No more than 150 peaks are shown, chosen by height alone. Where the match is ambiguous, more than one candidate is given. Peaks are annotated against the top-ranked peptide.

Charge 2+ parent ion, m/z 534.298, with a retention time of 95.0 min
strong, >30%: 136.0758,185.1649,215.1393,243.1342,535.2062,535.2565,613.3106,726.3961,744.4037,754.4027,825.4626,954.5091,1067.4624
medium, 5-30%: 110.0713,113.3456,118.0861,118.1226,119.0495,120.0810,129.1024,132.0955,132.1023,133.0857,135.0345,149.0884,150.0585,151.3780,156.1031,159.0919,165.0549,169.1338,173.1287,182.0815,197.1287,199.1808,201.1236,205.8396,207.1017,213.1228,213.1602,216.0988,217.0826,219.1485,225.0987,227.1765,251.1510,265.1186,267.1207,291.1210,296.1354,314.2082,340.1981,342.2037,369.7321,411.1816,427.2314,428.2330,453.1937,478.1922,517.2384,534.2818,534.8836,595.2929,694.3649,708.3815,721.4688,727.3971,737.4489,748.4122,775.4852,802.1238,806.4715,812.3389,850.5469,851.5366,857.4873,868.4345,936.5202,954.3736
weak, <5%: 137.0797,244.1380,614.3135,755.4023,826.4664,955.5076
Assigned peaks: y1 +I 132.1023 | y3 +HA 340.1981 | y4 +S 427.2314 | y5 +W 613.3106 | y6 +I 726.3961 | y7 +V 825.4626 | y8 +E 954.5091 | b2 +IE 243.1342 | b3 +V 342.2037 | y6-H2O 708.3815 | a2 215.1393 | a3 314.2082 | VI-CO internal 185.1649 | VI internal 213.1602 | SH internal 225.0987 | SHA internal 296.1354 | WSH internal 411.1816 | immonium H 110.0713 | immonium W 159.0919 | b2 isotope 244.1380 | y4 isotope 428.2330 | y5 isotope 614.3135 | y6 isotope 727.3971 | y7 isotope 826.4664 | y8 isotope 955.5076
Rank 1: IEVIWSHAI
Estimated confidence: 99%
Share of listed intensity explained: 42%
Bond coverage: 7 of 8
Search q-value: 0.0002
Protein's organism: Homo sapiens

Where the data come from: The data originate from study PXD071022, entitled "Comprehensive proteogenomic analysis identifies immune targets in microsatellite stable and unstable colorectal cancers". The sample was sourced from Homo sapiens. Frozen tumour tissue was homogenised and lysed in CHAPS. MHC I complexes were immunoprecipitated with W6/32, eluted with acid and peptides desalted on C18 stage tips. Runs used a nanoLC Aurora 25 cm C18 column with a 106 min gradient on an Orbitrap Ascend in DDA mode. Experimental condition: material: primary tumor tissue (large intestine); clinical group: mucinous adenocarcinoma; extract: HLA class I peptides (W6/32 immunoprecipitation). Enzyme: none (no digestion step). Spectrometer: Orbitrap Ascend.